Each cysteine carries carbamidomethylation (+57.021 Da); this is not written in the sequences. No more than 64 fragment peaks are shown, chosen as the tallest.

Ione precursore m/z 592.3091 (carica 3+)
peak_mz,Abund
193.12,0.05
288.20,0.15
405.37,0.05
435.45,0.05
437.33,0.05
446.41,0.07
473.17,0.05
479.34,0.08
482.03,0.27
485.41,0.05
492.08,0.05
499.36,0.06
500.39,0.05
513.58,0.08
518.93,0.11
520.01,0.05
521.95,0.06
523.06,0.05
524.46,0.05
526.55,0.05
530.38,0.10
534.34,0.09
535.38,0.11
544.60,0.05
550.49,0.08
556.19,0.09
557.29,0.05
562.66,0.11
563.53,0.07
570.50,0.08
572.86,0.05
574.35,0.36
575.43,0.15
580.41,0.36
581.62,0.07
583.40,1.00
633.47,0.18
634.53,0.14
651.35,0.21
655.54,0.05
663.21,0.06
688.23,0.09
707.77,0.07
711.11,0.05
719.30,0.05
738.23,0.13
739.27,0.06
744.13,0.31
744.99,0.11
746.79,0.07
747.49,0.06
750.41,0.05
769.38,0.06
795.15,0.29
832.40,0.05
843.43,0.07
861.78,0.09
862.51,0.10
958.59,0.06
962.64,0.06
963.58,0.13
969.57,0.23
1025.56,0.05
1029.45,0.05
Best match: SVNPPKDTWVAFATNK [90%]
Calculated mass: 1773.9050 Da
Precursor mass error: +0.3 ppm
Explained intensity: 21%
Bond coverage: 4 of 15
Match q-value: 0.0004
Protein's organism: Staphylococcus aureus
Precursor neutral mass: 1773.905 Da
Residues the ladder does not order: S1-V2, N3-W9, F12-K16
Interpreted peaks:
- 530.38: y_14(3+)
- 562.66: b_10(2+)
- 580.41: y_5
- 633.47: y_6-18
- 651.35: y_6
- 738.23: y_13(2+) or b_7
- 750.41: y_7
- 795.15: y_14(2+)
- 1025.56: b_9

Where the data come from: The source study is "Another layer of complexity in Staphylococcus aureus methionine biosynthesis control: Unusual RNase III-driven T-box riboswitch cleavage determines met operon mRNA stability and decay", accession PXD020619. This sample is of Staphylococcus aureus subsp. aureus str. Newman origin. For digestion, trypsin was used. The method of fragmentation was CID. Low-resolution MS/MS; allow 0.5 m/z on fragment masses.